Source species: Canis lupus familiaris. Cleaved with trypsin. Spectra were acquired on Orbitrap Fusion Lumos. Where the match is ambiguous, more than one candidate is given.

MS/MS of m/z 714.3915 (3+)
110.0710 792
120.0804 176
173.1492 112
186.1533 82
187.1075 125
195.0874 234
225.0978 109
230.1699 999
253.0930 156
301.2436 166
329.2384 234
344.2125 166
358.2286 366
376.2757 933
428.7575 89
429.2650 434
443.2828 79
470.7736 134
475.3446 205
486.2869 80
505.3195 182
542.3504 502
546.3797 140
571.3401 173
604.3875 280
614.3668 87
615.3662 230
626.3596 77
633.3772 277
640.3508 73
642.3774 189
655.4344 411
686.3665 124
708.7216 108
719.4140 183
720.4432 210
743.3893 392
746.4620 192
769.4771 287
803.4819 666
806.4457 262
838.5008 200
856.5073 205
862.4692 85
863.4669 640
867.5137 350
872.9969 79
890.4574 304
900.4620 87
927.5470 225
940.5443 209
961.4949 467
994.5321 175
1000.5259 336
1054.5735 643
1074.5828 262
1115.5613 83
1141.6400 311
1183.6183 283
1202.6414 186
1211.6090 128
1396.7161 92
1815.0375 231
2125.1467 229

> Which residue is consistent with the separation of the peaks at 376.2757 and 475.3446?
The distance between the peaks is 99.0689, which fits the residue mass of valine (V), 99.0684.

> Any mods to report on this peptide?
Yes, the peptide carries a TMT 6/10/11-plex tag on the N-terminus and a TMT 6/10/11-plex tag on K16.

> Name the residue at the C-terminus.
K, lysine.

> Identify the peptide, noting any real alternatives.
(tmt)-QALLNSAVDHGSDEVK(tmt), very strong, 99%

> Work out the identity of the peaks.
y1 +K(tmt) 376.28
y2 +V 475.34
y3 +E 604.39
y4 +D 719.41
y5 +S 806.45
y6 +G 863.47
y7 +H 1000.53
y8 +D 1115.56
b1 +(tmt)-Q 358.23
b2 +A 429.27
b3 +L 542.35
b4 +L 655.43
b5 +N 769.48
b6 +S 856.51
b7 +A 927.55
b9 +VD 1141.64
b6-H2O 838.50
precursor-NH3+++ 708.72
int HG 195.09
int DH-CO 225.10
int DH 253.09
imm H 110.07
intact tag 230.17

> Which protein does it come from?
T-complex protein 1 subunit beta (LOC100686930, A0A8C0QNN5), residues 139 to 154 (not unique: other genes encoding it, 1).

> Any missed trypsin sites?
None present.

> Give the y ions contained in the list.
y1, y2, y3, y4, y5, y6, y7 and y8.

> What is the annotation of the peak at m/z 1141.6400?
Ion b9 is the peak at m/z 1141.6400: the first 9 residues (QALLNSAVD), charge 1+.